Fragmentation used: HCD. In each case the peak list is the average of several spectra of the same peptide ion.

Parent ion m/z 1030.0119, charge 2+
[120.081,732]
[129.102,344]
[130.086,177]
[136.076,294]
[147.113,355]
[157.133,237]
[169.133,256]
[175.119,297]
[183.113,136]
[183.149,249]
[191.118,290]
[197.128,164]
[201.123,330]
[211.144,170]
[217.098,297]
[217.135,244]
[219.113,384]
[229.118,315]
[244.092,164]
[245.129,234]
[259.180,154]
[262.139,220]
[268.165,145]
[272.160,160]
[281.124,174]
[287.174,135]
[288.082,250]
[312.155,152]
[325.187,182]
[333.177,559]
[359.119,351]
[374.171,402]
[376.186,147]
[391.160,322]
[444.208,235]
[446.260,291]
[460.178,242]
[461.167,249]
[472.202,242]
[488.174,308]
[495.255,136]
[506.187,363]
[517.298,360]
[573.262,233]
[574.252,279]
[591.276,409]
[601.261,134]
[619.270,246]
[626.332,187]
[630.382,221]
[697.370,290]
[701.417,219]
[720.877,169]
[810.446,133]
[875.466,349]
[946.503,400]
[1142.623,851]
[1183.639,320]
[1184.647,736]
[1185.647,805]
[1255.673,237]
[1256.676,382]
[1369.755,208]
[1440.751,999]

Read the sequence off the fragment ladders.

Precursor at m/z 1030.0119 and 2+, hence neutral mass 2058.009 Da.

Series: y; read from: C-terminus; start: water plus a proton (19.018):
y1 147.113: +128.095 = K
y2 262.139: +115.026 = D
y3 333.177: +71.038 = A
y4 446.260: +113.083 = L/I
y5 517.298: +71.038 = A
y6 630.382: +113.084 = L/I
y7 701.417: +71.035 = A
y(n) 875.466: +174.049 = maybe A + C, or S + S; order not shown
y(n) 946.503: +71.037 = A
y(n) 1142.623: +196.120 = maybe P + V; order not shown
y(n) 1256.676: +114.053 = N
y(n) 1440.751: +184.075 = maybe P + S; order not shown
Step from the final y ion to the whole peptide (MH+): 618.27 = an unassigned stretch

b series | from N-terminus | start H+ (1.007):
b2 219.113: +218.106 = maybe A + F; order not shown
b4 391.160: +172.047 = maybe D + G; order not shown
b5 506.187: +115.027 = D
b6 619.270: +113.083 = L/I

So far the sequence reads [218.106 Da][172.047 Da]DL[184.075 Da]N[196.120 Da]A[174.049 Da]ALALADK, with masses in place of the unread parts. Leu and Ile weigh the same, so both are written L.

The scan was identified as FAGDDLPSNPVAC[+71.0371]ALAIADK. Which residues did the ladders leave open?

Gap 218.106 -> FA (218.106)
Gap 172.047 -> GD (172.048)
Gap 184.075 -> PS (184.085)
Gap 196.120 -> PV (196.121)
Gap 174.049 -> C[+71.0371] (174.046)
The whole peptide comes to 2058.009 Da, against 2058.009 measured.

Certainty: 0.99
Peak labels: y1 = 147.113, y2 = 262.139, y3 = 333.177, y4 = 446.260, y5 = 517.298, y6 = 630.382, y7 = 701.417, y8 = 875.466, y9 = 946.503, y11 = 1142.623, y12 = 1256.676, y14 = 1440.751, y14^2 = 720.877, b2 = 219.113, b4 = 391.160, b5 = 506.187, b6 = 619.270, y1-18 = 129.102, y1-17 = 130.086, b5-18 = 488.174, b6-18 = 601.261, a2 = 191.118, a6 = 591.276, internal PV-28 = 169.133, internal LP-28 = 183.149, internal PV = 197.128, internal DL-28 = 201.123, internal LP = 211.144, internal DL = 229.118, internal AGD = 244.092, internal PVA = 268.165, internal GDD = 288.082, internal AGDD = 359.119, internal PSNPV = 495.255, internal PVAC[+71.0371]AL = 626.332, F immonium = 120.081